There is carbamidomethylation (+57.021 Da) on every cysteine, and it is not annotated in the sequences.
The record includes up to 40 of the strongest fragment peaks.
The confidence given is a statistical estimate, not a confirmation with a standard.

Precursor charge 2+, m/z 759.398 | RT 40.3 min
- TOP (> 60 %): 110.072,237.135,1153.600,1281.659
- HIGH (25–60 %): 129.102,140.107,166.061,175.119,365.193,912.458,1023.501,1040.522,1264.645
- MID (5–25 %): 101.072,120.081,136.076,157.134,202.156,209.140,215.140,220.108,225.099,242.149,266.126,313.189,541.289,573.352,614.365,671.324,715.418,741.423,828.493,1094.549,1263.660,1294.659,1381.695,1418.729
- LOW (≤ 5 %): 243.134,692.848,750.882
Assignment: VHQLQGK(prop)AFYDR
How sure: probable, 85%
Modifications: propionylation on K7 | Monoisotopic mass: 1516.7787 Da | Intensity explained: 67% | Cleavages seen: 6 of 11 | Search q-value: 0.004 | Protein: Protein RFS1 (RFS1, P38234) | Position in protein: 195-206 | Organism: Saccharomyces cerevisiae | Precursor neutral mass: 1516.781 Da
Explained peaks: 101.072 = imm(Q), 110.072 = imm(H), 120.081 = imm(F), 136.076 = imm(Y), 175.119 = y1, 209.140 = a2, 237.135 = b2, 242.149 = internal QL, 266.126 = internal HQ, 313.189 = internal GK(prop)A, 365.193 = b3, 750.882 = precursor-NH3++, 912.458 = y7, 1040.522 = y8, 1153.600 = y9, 1263.660 = y10-H2O, 1264.645 = y10-NH3, 1281.659 = y10, 1418.729 = y11

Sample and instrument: The sample comes from Saccharomyces cerevisiae. Protease: trypsin. Instrument | Q Exactive HF.